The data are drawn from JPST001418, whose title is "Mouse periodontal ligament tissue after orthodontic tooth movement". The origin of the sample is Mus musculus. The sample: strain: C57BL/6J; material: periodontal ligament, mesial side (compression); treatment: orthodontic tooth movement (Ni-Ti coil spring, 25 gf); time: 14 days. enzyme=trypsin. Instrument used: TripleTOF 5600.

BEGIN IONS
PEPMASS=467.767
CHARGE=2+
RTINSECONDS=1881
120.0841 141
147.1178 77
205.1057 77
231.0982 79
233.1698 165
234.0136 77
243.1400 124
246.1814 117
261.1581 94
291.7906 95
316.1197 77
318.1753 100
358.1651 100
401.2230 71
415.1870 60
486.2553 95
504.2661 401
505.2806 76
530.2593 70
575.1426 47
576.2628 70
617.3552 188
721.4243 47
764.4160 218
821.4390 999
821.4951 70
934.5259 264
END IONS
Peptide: LM[+15.9949]RSLGNK, about even, 45%; or LM[+15.9949]RSIGNK, about even, 45%
I/L variants: identical fragment masses.
Neutral mass: 933.519 Da
Peaks accounted for, taking the likeliest candidate:
* 821.44 = y7
* 504.27 = b4
* 934.53 = precursor
* 617.36 = b5
* 318.18 = y3
* 486.26 = b4-H2O
* 261.16 = y2